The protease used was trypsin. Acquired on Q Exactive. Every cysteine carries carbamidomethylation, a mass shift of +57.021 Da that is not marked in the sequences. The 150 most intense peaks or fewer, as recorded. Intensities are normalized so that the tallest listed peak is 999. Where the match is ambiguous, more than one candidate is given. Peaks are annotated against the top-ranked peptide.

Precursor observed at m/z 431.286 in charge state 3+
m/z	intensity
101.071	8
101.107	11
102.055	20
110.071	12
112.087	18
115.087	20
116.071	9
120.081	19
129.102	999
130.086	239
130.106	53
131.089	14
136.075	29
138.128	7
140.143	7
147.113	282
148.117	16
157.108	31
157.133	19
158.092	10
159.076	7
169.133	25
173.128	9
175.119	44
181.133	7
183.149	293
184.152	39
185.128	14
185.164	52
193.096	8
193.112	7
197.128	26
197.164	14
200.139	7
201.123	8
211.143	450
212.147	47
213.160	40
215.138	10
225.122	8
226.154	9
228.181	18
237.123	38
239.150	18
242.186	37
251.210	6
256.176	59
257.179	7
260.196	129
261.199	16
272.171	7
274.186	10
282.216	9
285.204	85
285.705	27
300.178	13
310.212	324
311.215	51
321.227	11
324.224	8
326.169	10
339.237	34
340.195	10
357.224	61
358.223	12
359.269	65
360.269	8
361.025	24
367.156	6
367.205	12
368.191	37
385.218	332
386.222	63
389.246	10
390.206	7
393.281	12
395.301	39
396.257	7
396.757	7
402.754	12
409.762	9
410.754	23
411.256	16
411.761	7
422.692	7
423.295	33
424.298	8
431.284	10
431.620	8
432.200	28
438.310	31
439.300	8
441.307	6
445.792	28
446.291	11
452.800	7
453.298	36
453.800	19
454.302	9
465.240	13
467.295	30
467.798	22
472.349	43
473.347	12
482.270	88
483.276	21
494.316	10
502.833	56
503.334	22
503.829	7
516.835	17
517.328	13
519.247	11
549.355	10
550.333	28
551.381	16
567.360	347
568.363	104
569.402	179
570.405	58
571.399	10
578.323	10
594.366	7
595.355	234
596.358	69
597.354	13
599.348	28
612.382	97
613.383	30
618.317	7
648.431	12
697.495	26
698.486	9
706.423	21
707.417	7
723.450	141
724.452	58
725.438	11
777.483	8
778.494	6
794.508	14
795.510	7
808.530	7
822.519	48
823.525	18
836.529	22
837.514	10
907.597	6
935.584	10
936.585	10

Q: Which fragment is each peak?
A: 147.113 = y1, 260.196 = y2, 472.349 = y4, 569.402 = y5, 285.204 = y5++, 697.495 = y6, 256.176 = b2, 385.218 = b3, 193.112 = b3++, 482.270 = b4, 595.355 = b5, 723.450 = b6, 410.754 = b7++, 467.295 = b8++, 516.835 = b9++, 129.102 = y1-H2O, 130.086 = y1-NH3, 242.186 = y2-H2O, 239.150 = b2-NH3, 120.081 = b2-NH3++, 367.205 = b3-H2O, 368.191 = b3-NH3, 465.240 = b4-NH3, 578.323 = b5-NH3, 706.423 = b6-NH3, 228.181 = a2, 357.224 = a3, 567.360 = a5, 431.284 = precursor+++, 310.212 = int(PLV), 326.169 = int(VEP), 339.237 = int(PLK), 423.295 = int(PLVI), 438.310 = int(KPLV), 101.107 = Imm-K, 102.055 = Imm-E, 112.087 = Imm-R-NH3, 130.106 = y1-H2O M+1, 131.089 = y1-NH3 M+1, 148.117 = y1 M+1, 257.179 = b2 M+1, 261.199 = y2 M+1, 285.705 = y5++ M+1, 311.215 = int(PLV) M+1, 386.222 = b3 M+1, 411.256 = b7++ M+1, 411.761 = b7++ M+2, 424.298 = int(PLVI) M+1, 431.620 = precursor+++ M+1, 467.798 = b8++ M+1, 483.276 = b4 M+1, 568.363 = a5 M+1, 570.405 = y5 M+1, 596.358 = b5 M+1, 724.452 = b6 M+1

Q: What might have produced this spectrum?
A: RVEPLKPLVIK
Probability correct: 0.99

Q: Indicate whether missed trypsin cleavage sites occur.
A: No cut occurred after R1, so the count is 1.

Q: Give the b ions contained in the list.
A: b2, b3, b4, b5, b6, b7, b8 and b9.